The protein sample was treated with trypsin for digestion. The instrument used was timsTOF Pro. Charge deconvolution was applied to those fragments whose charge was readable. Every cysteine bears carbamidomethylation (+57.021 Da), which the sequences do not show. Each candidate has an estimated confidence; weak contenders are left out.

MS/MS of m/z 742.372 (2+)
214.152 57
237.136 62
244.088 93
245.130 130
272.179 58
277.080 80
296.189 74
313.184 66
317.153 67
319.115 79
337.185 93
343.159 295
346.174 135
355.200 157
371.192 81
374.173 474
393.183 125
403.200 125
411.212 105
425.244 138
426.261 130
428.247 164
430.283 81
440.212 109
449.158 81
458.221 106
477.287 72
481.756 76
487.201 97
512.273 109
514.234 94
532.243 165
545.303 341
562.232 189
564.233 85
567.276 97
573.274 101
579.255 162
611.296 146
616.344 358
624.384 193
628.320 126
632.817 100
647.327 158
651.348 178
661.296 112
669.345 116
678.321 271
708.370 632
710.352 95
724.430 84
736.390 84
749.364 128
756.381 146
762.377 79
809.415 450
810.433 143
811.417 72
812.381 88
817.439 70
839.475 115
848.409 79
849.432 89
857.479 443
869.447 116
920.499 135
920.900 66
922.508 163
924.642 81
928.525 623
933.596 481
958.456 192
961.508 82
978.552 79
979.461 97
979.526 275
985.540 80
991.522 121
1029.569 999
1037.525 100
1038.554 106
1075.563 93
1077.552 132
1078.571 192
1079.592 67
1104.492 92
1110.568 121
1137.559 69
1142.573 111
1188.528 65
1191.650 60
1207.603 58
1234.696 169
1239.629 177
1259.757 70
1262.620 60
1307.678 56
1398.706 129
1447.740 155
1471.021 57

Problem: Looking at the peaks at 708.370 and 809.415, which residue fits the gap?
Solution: The spacing comes out at 101.045. That corresponds to threonine (T), residue mass 101.048.

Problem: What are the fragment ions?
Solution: 425.244 y(4) | 651.348 y(6) | 708.370 y(7) | 809.415 y(8) | 922.508 y(9) | 979.526 y(10) | 1110.568 y(11) | 245.130 b(2) | 374.173 b(3) | 562.232 b(5) | 961.508 y(10)-H2O | 611.296 y(12)-H2O++ | 487.201 b(4)-H2O | 346.174 a(3) | 403.200 int. MGIT

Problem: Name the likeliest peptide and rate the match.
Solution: MLEMGITGPEGHVL, 0.90

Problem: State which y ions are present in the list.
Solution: y4, y6, y7, y8, y9, y10 and y11.